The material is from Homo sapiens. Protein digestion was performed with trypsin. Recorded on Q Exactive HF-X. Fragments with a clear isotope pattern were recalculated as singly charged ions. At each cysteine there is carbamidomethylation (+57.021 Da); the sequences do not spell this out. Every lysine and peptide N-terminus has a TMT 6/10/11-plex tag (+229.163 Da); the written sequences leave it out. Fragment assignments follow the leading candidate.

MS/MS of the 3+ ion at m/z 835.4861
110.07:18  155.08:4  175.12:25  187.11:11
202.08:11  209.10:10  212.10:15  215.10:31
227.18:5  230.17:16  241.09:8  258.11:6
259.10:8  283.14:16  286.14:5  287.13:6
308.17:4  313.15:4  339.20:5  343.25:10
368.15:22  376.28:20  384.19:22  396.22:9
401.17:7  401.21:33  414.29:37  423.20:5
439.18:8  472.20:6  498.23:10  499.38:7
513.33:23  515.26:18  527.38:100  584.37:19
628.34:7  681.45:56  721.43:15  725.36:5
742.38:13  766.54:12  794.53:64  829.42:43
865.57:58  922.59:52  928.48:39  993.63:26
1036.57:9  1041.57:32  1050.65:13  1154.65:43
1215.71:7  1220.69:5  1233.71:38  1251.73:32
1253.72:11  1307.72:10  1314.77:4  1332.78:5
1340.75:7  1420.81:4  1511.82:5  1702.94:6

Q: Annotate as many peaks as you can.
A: 155.08 = internal PG, 175.12 = y1, 187.11 = internal SV, 202.08 = internal NS, 212.10 = internal NP, 227.18 = internal LL, 230.17 = intact tag, 241.09 = internal GNS-H2O, 259.10 = internal GNS, 287.13 = y2-NH3, 339.20 = internal AIPG, 343.25 = b1, 384.19 = y3-NH3, 396.22 = internal PGLAG, 401.21 = y3, 414.29 = b2, 498.23 = y4-NH3, 499.38 = a3, 515.26 = y4, 527.38 = b3, 628.34 = y5, 681.45 = b5, 725.36 = y6-NH3, 742.38 = y6, 766.54 = a6, 794.53 = b6, 829.42 = y7, 865.57 = b7, 922.59 = b8, 928.48 = y8, 993.63 = b9, 1041.57 = y9, 1050.65 = b10, 1154.65 = y10, 1233.71 = b12-H2O, 1251.73 = b12, 1253.72 = y11, 1332.78 = b13-H2O, 1340.75 = y12, 1511.82 = y14

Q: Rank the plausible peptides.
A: IAIPGLAGAGNSVLLVSNLNPER (99%)

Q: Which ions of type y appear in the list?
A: y1, y3, y4, y5, y6, y7, y8, y9, y10, y11, y12 and y14.

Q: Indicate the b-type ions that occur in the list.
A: b1, b2, b3, b5, b6, b7, b8, b9, b10 and b12.

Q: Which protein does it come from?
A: Polypyrimidine tract-binding protein 1 (PTBP1, P26599), residues 352 to 374.

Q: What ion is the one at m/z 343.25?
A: Peak m/z 343.25 -> b1: the first residue (I), charge 1+.